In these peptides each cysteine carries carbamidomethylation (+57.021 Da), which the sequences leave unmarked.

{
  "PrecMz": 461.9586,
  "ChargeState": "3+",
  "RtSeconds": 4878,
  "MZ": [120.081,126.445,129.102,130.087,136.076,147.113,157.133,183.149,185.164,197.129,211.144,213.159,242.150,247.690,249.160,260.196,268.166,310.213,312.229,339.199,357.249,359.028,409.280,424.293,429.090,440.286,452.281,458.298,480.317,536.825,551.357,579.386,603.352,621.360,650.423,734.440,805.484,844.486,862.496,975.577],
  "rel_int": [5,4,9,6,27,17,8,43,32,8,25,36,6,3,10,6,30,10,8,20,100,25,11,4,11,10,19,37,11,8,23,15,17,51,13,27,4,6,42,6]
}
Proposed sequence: LVVPIGALYTPLK [confident, 99%]
Chemical formula: C68H114N14O16
Precursor error: +0.2 ppm
Bonds covered: 11 of 12
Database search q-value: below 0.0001
Protein's organism: Sordaria macrospora
Ions assigned: 147.113 -> y1 +K | 260.196 -> y2 +L | 357.249 -> y3 +P | 458.298 -> y4 +T | 621.360 -> y5 +Y | 734.440 -> y6 +L | 805.484 -> y7 +A | 862.496 -> y8 +G | 975.577 -> y9 +I | 536.825 -> y10++ +P | 213.159 -> b2 +LV | 312.229 -> b3 +V | 409.280 -> b4 +P | 579.386 -> b6 +IG | 650.423 -> b7 +A | 129.102 -> y1-H2O | 130.087 -> y1-NH3 | 440.286 -> y4-H2O | 603.352 -> y5-H2O | 844.486 -> y8-H2O | 185.164 -> a2 | 183.149 -> int(PI-CO) | 197.129 -> int(VP) | 211.144 -> int(PI) | 242.150 -> int(IGA) | 268.166 -> int(PIG) | 310.213 -> int(VPI) | 136.076 -> Y immonium

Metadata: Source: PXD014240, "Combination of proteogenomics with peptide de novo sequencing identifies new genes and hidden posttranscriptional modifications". The specimen is from Sordaria macrospora. Recorded for this sample: strain: R19027 (wild type); genotype: wild type; genome: PRJNA391581; material: mycelium; time: 7 days; medium: BMM liquid medium; method: trypsin digestion, pH 8. Digestion of the proteins employed trypsin.